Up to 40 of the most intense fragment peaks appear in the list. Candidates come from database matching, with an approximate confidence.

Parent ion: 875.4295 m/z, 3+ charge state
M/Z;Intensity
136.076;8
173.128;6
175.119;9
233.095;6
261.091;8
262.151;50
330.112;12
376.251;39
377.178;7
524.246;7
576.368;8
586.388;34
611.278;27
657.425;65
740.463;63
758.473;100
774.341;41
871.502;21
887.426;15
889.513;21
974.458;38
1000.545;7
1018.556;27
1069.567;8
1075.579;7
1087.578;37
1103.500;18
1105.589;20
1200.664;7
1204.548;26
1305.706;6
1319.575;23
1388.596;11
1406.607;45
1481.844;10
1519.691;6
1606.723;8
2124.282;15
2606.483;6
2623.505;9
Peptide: (+304.21)-APLATMESLSDTESLYSFDSR
Posterior probability: 99%
Chemical formula: C107[13C]7H179N25[15N]2O41S
Intensity explained: 91%
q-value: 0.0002
Protein: Diacylglycerol lipase-alpha (Dagla, Q5YLM1)
Residues: 777-797
Organism: Rattus norvegicus
Neutral mass: 2623.267 Da
Order not fixed by the main ion series: P2-L3
What each peak is:
mz,ion
175.119,y1 +R
262.151,y2 +S
377.178,y3 +D
524.246,y4 +F
611.278,y5 +S
774.341,y6 +Y
887.426,y7 +L
974.458,y8 +S
1103.500,y9 +E
1204.548,y10 +T
1319.575,y11 +D
1406.607,y12 +S
1519.691,y13 +L
1606.723,y14 +S
376.251,b1 +(+304.21)-A
586.388,b3 +PL
657.425,b4 +A
758.473,b5 +T
889.513,b6 +M
1018.556,b7 +E
1105.589,b8 +S
1305.706,b10 +LS
1388.596,y12-H2O
740.463,b5-H2O
871.502,b6-H2O
1000.545,b7-H2O
1087.578,b8-H2O
1200.664,b9-H2O
233.095,internal TM
261.091,internal ME
136.076,imm. Y

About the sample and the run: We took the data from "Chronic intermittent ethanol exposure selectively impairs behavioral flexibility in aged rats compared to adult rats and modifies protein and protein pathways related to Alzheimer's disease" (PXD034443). Biological source: Rattus norvegicus. Conditions of this sample: material: hippocampus; time: aged (70 weeks old at start); tmt mix: ethanol gavage and water gavage rats; fraction: 21. Proteins were subjected to digestion with trypsin. The spectra were recorded on Q Exactive HF.